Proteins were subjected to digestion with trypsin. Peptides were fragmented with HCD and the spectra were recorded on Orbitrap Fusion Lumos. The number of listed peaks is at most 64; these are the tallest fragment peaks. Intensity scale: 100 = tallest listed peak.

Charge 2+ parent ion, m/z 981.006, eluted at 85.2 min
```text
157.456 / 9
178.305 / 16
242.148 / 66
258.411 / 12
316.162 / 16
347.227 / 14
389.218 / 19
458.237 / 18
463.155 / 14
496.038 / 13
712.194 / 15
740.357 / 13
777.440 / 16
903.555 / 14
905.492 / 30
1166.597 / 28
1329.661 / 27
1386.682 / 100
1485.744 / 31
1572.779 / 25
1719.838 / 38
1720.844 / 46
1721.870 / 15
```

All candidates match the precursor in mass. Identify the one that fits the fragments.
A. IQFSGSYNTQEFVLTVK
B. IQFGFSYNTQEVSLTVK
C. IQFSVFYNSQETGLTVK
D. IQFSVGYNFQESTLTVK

D (IQFSVGYNFQESTLTVK). A count of matched b and y ions gives 6 for A, 5 for B, 7 for C and 11 for D.

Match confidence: confident, 99%
Marked peaks: 1386.682 -> y12, 242.148 -> b2, 1720.844 -> y15 M+1, 1719.838 -> y15, 1485.744 -> y13, 905.492 -> y8, 1166.597 -> y10, 1329.661 -> y11, 1572.779 -> y14, 389.218 -> b3, 458.237 -> b4-H2O, 777.440 -> y7, 347.227 -> y3